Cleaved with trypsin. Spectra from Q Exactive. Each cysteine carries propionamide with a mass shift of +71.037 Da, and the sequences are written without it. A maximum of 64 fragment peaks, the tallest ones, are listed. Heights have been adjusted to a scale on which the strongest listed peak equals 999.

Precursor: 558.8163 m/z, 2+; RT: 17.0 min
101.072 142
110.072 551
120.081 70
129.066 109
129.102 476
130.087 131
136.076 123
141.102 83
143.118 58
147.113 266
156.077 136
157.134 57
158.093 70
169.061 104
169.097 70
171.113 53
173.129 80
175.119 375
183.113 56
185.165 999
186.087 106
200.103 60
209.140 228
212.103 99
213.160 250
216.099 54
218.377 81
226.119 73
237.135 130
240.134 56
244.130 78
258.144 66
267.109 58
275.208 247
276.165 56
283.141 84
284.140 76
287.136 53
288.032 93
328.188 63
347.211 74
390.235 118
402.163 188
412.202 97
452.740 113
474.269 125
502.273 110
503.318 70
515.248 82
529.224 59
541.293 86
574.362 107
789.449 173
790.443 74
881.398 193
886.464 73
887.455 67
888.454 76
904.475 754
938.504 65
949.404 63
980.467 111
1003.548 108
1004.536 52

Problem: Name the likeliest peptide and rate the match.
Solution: LVDSQAIDKK
Posterior probability: 0.99

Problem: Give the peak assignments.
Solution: 147.113 y1, 275.208 y2, 390.235 y3, 503.318 y4, 574.362 y5, 789.449 y7, 904.475 y8, 452.740 y8²⁺, 1003.548 y9, 502.273 y9²⁺, 213.160 b2, 328.188 b3, 129.102 y1-H2O, 130.087 y1-NH3, 886.464 y8-H2O, 887.455 y8-NH3, 185.165 a2, 200.103 QA internal, 216.099 SQ internal, 244.130 DK internal, 287.136 SQA internal, 402.163 DSQA internal, 101.072 immonium Q, 888.454 y8-NH3 isotope